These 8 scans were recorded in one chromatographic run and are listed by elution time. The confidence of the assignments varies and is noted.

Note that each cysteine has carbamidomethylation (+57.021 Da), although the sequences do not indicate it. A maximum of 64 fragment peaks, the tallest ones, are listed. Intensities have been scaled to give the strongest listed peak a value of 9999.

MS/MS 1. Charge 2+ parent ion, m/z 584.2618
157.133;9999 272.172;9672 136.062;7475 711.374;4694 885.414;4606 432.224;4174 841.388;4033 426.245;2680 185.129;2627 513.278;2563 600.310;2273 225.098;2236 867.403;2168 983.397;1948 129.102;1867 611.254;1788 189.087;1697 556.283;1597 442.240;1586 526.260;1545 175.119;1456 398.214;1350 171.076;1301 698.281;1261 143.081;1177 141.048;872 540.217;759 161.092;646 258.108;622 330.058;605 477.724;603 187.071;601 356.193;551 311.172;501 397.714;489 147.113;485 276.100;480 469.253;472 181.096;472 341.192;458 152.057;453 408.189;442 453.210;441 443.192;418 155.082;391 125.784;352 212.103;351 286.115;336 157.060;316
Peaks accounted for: y1 175.119, y2 272.172, y4 540.217, y5 611.254, y6 698.281, y9 983.397, b2 185.129, b4 356.193, y3-H3PO4 341.192, y4-H3PO4 442.240, y5-H3PO4 513.278, y6-H3PO4 600.310, y9-H3PO4 885.414, b5-NH3 453.210, a2 157.133, int. GNN 286.115
Suggested sequence: AIGNNSATS(+79.97)PR 0.98

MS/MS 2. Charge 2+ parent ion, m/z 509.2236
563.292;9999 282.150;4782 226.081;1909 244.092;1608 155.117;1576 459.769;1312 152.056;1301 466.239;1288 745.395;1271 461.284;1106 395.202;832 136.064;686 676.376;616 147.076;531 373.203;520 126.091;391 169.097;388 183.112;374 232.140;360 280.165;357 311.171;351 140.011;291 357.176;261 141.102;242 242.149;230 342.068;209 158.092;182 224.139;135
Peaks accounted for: y2 232.140, y3 395.202, y4 466.239, y5 563.292, y5^2 282.150, y6 676.376, b3 342.068, y1-NH3 158.092, y7-H3PO4 745.395, y7-H3PO4^2 373.203, b3-H3PO4 244.092, b4-H3PO4 357.176, a2 147.076, int. PA-CO 141.102, int. PA 169.097
Suggested sequence: SSS(+79.97)LPAYGR 0.98

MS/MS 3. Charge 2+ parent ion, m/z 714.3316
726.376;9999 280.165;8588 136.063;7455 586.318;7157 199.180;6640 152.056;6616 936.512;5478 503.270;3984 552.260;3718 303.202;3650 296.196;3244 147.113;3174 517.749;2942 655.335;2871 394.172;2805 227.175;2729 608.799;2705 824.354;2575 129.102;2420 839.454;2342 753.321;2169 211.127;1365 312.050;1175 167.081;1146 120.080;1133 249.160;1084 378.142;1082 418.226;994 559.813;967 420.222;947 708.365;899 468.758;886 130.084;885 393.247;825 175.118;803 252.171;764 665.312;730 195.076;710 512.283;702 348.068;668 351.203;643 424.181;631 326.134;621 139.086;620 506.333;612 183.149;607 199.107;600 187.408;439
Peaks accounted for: y1 147.113, y3 303.202, y4 418.226, y6 586.318, y7 753.321, y8 824.354, y10^2 517.749, b2 227.175, b3 394.172, y1-H2O 129.102, y1-NH3 130.084, y7-H3PO4 655.335, y8-H3PO4 726.376, y9-H3PO4 839.454, y10-H3PO4 936.512, y10-H3PO4^2 468.758, y11-H3PO4^2 552.260, y12-H3PO4^2 608.799, b3-H3PO4 296.196, b4-H3PO4 393.247, b5-H3PO4 506.333, a2 199.180, int. IS(+79.97)P 378.142
Suggested sequence: LIS(+79.97)PLAS(+79.97)PADGVK 0.99

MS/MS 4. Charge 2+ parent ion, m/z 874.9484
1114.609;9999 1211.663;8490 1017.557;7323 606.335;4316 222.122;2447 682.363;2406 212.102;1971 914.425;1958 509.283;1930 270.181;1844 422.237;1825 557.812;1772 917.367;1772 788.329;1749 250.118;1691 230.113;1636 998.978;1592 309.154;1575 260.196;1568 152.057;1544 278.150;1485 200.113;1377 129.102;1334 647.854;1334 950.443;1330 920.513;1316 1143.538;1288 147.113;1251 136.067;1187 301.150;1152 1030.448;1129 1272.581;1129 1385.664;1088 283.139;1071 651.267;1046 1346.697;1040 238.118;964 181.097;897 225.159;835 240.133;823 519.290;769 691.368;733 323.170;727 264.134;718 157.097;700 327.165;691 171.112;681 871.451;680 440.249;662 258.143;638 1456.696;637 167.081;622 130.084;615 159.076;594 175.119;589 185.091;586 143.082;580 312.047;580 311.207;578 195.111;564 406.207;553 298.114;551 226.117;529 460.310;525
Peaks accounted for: y1 147.113, y2 260.196, y4 460.310, y8 920.513, y9 1017.557, y9^2 509.283, y10 1114.609, y10^2 557.812, y11 1211.663, y11^2 606.335, b2 157.097, b3 270.181, y1-NH3 130.084, y12-H3PO4^2 647.854, y13-H3PO4^2 691.368, b5-H3PO4 440.249, a2 129.102, int. GL 171.112, int. PP 195.111, int. GLS-H2O 240.133, int. GLS 258.143
Suggested sequence: VGLST(+79.97)PPPPAYESIIK 0.85; VGLS(+79.97)TPPPPAYESIIK 0.15

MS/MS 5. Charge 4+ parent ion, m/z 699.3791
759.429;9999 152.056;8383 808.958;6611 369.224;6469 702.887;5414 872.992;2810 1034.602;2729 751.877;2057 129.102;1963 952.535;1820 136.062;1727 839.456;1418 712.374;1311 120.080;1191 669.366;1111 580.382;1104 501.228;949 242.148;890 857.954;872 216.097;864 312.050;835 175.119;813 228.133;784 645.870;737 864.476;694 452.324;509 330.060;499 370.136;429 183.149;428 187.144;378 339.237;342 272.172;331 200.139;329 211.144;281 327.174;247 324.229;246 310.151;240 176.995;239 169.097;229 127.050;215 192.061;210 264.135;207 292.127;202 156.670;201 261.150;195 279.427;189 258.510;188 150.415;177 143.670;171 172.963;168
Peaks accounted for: y1 175.119, y2 272.172, y3 369.224, y13^2 751.877, y15^2 857.954, b5 501.228, b8 839.456, b9 952.535, y12-H3PO4^2 645.870, y13-H3PO4^2 702.887, y14-H3PO4^2 759.429, y15-H3PO4^2 808.958, y16-H3PO4^2 872.992, y19-H3PO4^2 1034.602, b4-H2O 370.136, int. PI-CO 183.149, int. NI-CO 200.139, int. PI 211.144, int. TN 216.097, int. NI 228.133, int. LQ 242.148, int. PIL 324.229, int. IKP 339.237, int. IKPI 452.324
Suggested sequence: GDTNIKPILQVINIRPITTGNS(+79.97)PPR 0.70; GDTNIKPILQVINIRPIT(+79.97)TGNSPPR 0.10; GDTNIKPILQVINIRPITT(+79.97)GNSPPR 0.10

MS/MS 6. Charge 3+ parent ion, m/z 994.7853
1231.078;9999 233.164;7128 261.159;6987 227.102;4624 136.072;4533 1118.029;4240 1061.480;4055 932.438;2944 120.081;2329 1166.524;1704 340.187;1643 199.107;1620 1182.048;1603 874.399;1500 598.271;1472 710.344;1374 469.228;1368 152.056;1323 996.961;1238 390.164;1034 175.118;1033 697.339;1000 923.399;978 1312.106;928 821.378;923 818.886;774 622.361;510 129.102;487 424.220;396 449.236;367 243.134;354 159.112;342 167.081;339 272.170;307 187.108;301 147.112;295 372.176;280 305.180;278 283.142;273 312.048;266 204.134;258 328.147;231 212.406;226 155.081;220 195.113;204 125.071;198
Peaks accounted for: y1 147.112, y2 204.134, y3 305.180, y5 449.236, y8 710.344, b2 261.159, b3 424.220, y1-H2O 129.102, y2-NH3 187.108, y17-H3PO4^2 818.886, y19-H3PO4^2 932.438, y20-H3PO4^2 996.961, y21-H3PO4^2 1061.480, y22-H3PO4^2 1118.029, y24-H3PO4^2 1231.078, a2 233.164, int. PE-CO 199.107, int. PE 227.102, int. EI 243.134, int. PEI 340.187, int. EIE 372.176, int. YPE 390.164, int. PEIE 469.228, int. PEIEE 598.271, int. PEIEEV 697.339, imm F 120.081
Suggested sequence: IFYPEIEEVQALDDTERGS(+79.97)GGFGSTGK 0.55; IFYPEIEEVQALDDT(+79.97)ERGSGGFGSTGK 0.35

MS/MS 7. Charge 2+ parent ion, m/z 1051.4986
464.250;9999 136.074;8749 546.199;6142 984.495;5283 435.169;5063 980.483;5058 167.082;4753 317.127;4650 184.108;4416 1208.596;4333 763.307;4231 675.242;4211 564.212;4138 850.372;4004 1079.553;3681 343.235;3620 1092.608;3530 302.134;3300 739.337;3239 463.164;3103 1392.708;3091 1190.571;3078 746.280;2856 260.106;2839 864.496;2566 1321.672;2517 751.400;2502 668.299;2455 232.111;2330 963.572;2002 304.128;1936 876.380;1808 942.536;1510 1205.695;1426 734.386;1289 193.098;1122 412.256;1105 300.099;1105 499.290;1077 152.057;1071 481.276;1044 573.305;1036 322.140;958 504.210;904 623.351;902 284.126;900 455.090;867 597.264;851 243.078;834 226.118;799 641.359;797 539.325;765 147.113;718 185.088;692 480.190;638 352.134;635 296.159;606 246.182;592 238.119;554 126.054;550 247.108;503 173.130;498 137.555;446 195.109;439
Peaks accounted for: y1 147.113, y2 246.182, y3 343.235, y5 597.264, y6 668.299, y7 739.337, y9 980.483, y10 1079.553, y11 1208.596, y12 1321.672, y13 1392.708, b2 260.106, b3 317.127, b4 480.190, y4-H3PO4 412.256, y5-H3PO4 499.290, y7-H3PO4 641.359, y8-NH3 850.372, y11-H2O 1190.571, b2-NH3 243.078, b3-NH3 300.099, b4-NH3 463.164, b5-NH3 564.212, b7-H2O 763.307, b8-H2O 876.380, a2 232.111, int. TEA-H2O 284.126, int. TEA 302.134, int. GYT-H2O 304.128, int. GYT 322.140, int. MGY 352.134, imm Y 136.074
Suggested sequence: QMGYTEAIEVIQAASS(+79.97)PVK 0.95

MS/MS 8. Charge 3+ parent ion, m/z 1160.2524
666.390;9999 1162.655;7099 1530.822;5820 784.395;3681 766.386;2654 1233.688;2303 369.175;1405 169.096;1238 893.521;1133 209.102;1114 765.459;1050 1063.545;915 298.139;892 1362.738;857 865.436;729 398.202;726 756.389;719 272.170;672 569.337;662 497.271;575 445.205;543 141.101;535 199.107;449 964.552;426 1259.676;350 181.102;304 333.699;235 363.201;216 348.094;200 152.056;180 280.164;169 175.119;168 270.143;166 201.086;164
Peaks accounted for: y1 175.119, y2 272.170, y5 569.337, y6 666.390, y6^2 333.699, y7 765.459, y8 893.521, y9 964.552, y11 1162.655, y12 1233.688, y13 1362.738, y15 1530.822, b2 209.102, b7 784.395, b7-H2O 766.386, b10-H3PO4 1063.545, b12-H3PO4 1259.676, int. AP-CO 141.101, int. AP 169.096, int. PT 199.107, int. AE 201.086, int. APT 270.143, int. PAE 298.139, int. PAEA 369.175, int. PTAQ 398.202, int. PTAQV 497.271
Suggested sequence: HAPTYTIPLS(+79.97)PVLS(+79.97)PTLPAEAPTAQVPPSLPR 0.80; HAPTYTIPLS(+79.97)PVLSPT(+79.97)LPAEAPTAQVPPSLPR 0.10; other 0.10

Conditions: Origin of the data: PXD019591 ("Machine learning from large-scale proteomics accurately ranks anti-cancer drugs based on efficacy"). The biological material was derived from Homo sapiens. The enzyme used for digestion was trypsin. The instrument used was Q Exactive Plus.